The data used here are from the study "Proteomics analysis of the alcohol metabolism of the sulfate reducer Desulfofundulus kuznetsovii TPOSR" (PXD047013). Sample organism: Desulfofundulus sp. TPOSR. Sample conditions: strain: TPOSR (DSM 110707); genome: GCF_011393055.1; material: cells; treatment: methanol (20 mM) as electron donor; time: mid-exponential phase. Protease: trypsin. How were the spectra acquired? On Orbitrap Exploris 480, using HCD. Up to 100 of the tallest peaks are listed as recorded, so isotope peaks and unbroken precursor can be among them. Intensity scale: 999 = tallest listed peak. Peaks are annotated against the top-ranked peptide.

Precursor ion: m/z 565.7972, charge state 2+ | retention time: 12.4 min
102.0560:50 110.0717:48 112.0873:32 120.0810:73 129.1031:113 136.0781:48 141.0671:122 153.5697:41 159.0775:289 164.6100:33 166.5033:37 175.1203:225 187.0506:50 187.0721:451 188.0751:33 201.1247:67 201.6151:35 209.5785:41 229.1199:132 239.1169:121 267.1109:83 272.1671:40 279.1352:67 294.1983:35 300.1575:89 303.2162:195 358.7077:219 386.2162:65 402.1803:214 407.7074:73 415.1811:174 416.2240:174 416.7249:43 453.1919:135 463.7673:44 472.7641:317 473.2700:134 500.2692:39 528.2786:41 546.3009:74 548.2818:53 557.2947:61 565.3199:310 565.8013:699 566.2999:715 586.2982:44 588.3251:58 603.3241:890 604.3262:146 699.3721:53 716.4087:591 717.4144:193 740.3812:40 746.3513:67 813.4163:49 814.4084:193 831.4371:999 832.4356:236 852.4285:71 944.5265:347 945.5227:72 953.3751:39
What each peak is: [(175.1203, "y(1)"), (303.2162, "y(2)"), (546.3009, "y(4)"), (603.3241, "y(5)"), (716.4087, "y(6)"), (358.7077, "y(6)++"), (831.4371, "y(7)"), (416.2240, "y(7)++"), (944.5265, "y(8)"), (472.7641, "y(8)++"), (187.0721, "b(2)"), (300.1575, "b(3)"), (415.1811, "b(4)"), (586.2982, "y(5)-NH3"), (813.4163, "y(7)-H2O"), (814.4084, "y(7)-NH3"), (407.7074, "y(7)-NH3++"), (159.0775, "a(2)"), (201.1247, "int(ID-CO)"), (229.1199, "int(ID)"), (102.0560, "imm. E"), (112.0873, "imm. R-NH3"), (188.0751, "b(2) M+1"), (416.7249, "y(7)++ M+1"), (473.2700, "y(8)++ M+1"), (604.3262, "y(5) M+1"), (717.4144, "y(6) M+1"), (832.4356, "y(7) M+1"), (945.5227, "y(8) M+1")]
Peptide call: GEIDLGNEKR (secure, 99%)
Molecular formula: C46H79N15O18 | Calculated mass: 1129.5728 Da | Precursor mass error: +6.3 ppm | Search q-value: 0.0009 | Cleavage: one end was not made by the enzyme